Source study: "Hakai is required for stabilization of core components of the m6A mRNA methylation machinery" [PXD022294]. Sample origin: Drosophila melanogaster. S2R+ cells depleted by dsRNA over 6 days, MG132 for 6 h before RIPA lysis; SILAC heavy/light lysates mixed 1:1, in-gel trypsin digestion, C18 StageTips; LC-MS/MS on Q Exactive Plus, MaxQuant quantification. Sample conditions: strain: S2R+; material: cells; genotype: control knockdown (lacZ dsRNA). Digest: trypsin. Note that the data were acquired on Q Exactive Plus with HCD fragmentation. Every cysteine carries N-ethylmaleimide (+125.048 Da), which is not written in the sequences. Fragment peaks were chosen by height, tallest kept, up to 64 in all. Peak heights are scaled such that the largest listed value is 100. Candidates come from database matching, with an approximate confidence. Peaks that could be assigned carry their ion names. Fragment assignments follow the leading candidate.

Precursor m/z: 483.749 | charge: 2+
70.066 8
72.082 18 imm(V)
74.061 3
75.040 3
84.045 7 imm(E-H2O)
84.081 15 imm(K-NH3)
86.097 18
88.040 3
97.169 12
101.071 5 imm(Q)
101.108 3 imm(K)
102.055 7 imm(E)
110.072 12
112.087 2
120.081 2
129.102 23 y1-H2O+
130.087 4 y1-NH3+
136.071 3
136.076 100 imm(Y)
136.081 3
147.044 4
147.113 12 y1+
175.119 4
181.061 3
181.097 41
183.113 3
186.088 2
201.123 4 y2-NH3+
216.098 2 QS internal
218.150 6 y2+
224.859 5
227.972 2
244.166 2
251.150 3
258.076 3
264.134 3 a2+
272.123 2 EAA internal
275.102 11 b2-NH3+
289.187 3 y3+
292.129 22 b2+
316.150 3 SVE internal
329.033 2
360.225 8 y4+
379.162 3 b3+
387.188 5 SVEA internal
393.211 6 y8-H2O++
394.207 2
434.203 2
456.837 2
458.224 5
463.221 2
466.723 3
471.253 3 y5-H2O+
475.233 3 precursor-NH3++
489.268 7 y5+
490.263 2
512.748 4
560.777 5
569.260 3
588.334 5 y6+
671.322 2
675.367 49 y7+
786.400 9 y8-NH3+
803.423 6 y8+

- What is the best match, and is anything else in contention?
    YQSVEAAAK	99%

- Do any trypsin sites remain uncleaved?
  None were missed.

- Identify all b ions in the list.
  b2 and b3.

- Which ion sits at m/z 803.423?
  The identity of the m/z 803.423 peak is y8+: the last 8 residues (QSVEAAAK), charge 1+.